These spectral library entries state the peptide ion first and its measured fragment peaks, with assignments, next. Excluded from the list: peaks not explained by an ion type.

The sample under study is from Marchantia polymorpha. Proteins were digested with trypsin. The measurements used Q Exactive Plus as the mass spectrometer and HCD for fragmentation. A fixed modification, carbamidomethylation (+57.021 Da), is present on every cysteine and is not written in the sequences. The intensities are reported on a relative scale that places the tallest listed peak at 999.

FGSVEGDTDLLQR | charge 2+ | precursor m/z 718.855
101.07 67 Imm-Q
102.05 42 Imm-E
120.08 400 Imm-F
159.11 241 int SV-CO
175.12 233 y1
187.11 130 int SV
201.12 83 int VE-CO
205.10 272 b2
229.12 103 int VE
274.12 324 b3-H2O
292.13 386 b3
303.18 101 y2
363.20 141 a4
373.18 156 b4-H2O
391.20 49 b4
416.26 85 y3
502.23 80 b5-H2O
529.35 198 y4
644.37 55 y5
745.42 266 y6
860.45 137 y7
917.47 999 y8
1028.50 128 y9-H2O
1046.51 959 y9
1145.57 141 y10
1232.60 64 y11
1289.63 84 y12
How sure: 99%

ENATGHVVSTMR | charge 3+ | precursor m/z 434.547
102.06 293 a1
110.07 816 Imm-H
145.10 164 int AT-CO
158.09 182 y1-NH3
173.09 178 int AT
175.12 894 y1
195.09 587 int GH
226.08 418 b2-H2O
294.15 235 int GHV
296.13 181 int TGH
395.20 239 int TGHV
407.21 177 y3
415.22 370 y7²⁺
443.73 364 y8²⁺
494.24 994 y4
529.77 307 y10²⁺
593.31 999 y5
692.37 708 y6
How sure: 99%

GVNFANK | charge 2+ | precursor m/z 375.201
120.08 32 Imm-F
129.10 999 a2
130.09 26 y1-NH3
147.11 73 y1
157.10 170 b2
234.12 95 int NF-CO
244.13 37 y2-NH3
261.16 143 y2
262.12 91 int NF
271.14 24 b3
297.15 24 y5²⁺
332.19 130 y3
333.16 63 int NFA
447.20 11 int NFAN
472.22 11 b5-NH3
479.26 83 y4
489.25 11 b5
576.28 88 y5-NH3
593.30 216 y5
How sure: 99%

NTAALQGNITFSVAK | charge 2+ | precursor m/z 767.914
129.10 87 y1-H2O
143.08 122 int AA
147.11 161 y1
188.10 208 a2
197.13 125 int IT-H2O
198.09 169 b2-H2O
215.14 277 int IT
216.10 999 b2
218.15 185 y2
228.13 81 int NI
242.15 72 int LQ
244.13 88 int TAA
259.14 113 a3
269.12 184 b3-H2O
270.11 73 b3-NH3
287.13 578 b3
317.22 76 y3
340.16 153 b4-H2O
341.14 111 b4-NH3
358.17 704 b4
404.25 197 y4
453.24 110 b5-H2O
471.25 134 b5
551.32 168 y5
652.37 260 y6
879.50 116 y8
936.51 783 y9
1046.55 79 y10-H2O
1047.55 352 y10-NH3
1064.57 618 y10
1177.65 508 y11
1248.69 386 y12
1319.73 178 y13
How sure: 99%

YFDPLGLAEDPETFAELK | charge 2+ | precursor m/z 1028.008
120.08 138 Imm-F
136.08 541 Imm-Y
147.11 99 y1
183.15 338 int PL-CO
211.14 256 int PL
213.09 94 int DP
260.20 141 y2
268.16 292 int PLG
283.14 333 a2
311.14 130 b2
326.17 108 int DPL
381.25 215 int PLGL
383.19 208 int DPLG
389.24 71 y3
426.16 386 b3
452.28 90 int PLGLA
460.27 131 y4
523.21 118 b4
581.33 78 int PLGLAE
607.34 126 y5
636.30 121 b5
693.32 174 b6
708.39 118 y6
806.40 432 b7
815.42 608 y15²⁺
877.44 130 b8
934.48 999 y8
1049.51 360 y9
1178.55 451 y10
1249.59 921 y11
1362.68 232 y12
1419.69 605 y13
1629.83 176 y15
How sure: 90%

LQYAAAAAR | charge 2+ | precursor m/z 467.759
175.12 132 y1
225.12 152 b2-NH3
242.15 365 b2
388.23 93 y4
459.27 175 y5
530.30 274 y6
693.37 999 y7
804.40 88 y8-NH3
How sure: 99%